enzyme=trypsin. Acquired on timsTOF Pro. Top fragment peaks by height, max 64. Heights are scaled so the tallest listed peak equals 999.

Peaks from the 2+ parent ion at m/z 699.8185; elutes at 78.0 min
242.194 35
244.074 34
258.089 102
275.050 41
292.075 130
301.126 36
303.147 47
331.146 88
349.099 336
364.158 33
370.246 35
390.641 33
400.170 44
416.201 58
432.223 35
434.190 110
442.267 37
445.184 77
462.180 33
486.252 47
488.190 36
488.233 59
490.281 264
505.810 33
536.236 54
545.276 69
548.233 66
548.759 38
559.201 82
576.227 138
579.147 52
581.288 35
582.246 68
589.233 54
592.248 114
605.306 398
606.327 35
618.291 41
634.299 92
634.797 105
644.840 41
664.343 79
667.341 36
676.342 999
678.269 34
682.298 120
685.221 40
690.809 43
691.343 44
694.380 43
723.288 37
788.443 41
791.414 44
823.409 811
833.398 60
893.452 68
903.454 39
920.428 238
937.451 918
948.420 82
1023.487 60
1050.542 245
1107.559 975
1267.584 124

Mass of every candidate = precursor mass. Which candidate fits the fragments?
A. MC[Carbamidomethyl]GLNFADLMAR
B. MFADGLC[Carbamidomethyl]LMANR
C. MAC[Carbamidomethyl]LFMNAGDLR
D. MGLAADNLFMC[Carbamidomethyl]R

Which one? A, MC[Carbamidomethyl]GLNFADLMAR.

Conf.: high, 99%
Assigned peaks:
292.08  b2
349.10  b3
432.22  int GLNF
434.19  a4
445.18  int C[Carbamidomethyl]GLN
462.18  b4
490.28  y4
545.28  y10-H2O 2+
548.23  a5
559.20  b5-NH3
576.23  b5
605.31  y5
634.30  y11 2+
634.80  y11 2+ isotope
676.34  y6
690.81  precursor-H2O 2+
723.29  b6
823.41  y7
920.43  y8-NH3
937.45  y8
1050.54  y9
1107.56  y10
1267.58  y11